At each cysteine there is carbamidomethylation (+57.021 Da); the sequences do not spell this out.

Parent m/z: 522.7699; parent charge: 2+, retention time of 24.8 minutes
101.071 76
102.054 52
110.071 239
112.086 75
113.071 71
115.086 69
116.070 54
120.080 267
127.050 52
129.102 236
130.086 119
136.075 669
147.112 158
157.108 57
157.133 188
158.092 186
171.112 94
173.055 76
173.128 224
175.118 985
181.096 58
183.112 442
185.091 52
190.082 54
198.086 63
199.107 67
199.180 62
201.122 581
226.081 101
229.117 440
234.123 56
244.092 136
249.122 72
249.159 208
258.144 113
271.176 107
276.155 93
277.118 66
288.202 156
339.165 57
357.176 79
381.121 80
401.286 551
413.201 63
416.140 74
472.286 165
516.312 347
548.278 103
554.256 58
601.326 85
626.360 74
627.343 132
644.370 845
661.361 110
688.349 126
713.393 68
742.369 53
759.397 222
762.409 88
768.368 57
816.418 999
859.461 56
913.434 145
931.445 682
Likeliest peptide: LDGN[Deamidated]QDLIR - 99%
Modifications: deamidation on N4
Bonds covered: 8 of 8
Taxon: Homo sapiens
Order not shown by the fragments: none
What each peak is: {"Q immonium": 101.07, "R-NH3 immonium": 112.09, "y(1)-H2O": 157.11, "y(1)-NH3": 158.09, "internal DG": 173.06, "y(1)": 175.12, "a(2)": 201.12, "b(2)": 229.12, "internal N[Deamidated]Q": 244.09, "a(3)": 258.14, "y(2)-NH3": 271.18, "y(2)": 288.20, "internal QDL": 357.18, "y(3)": 401.29, "internal DGN[Deamidated]Q": 416.14, "y(4)": 516.31, "y(5)-H2O": 626.36, "y(5)-NH3": 627.34, "y(5)": 644.37, "y(6)-NH3": 742.37, "y(6)": 759.40, "y(7)": 816.42, "y(8)-H2O": 913.43, "y(8)": 931.45}

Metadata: Sample species: Homo sapiens. Sample conditions: clinical group: histologically normal; time: adult; material: platelets; extract: basic reversed-phase peptide fractionation; method: basic reversed-phase fractionation, LTQ Orbitrap Velos; fraction: 13. Protein digestion was performed with trypsin. Frag. method: HCD.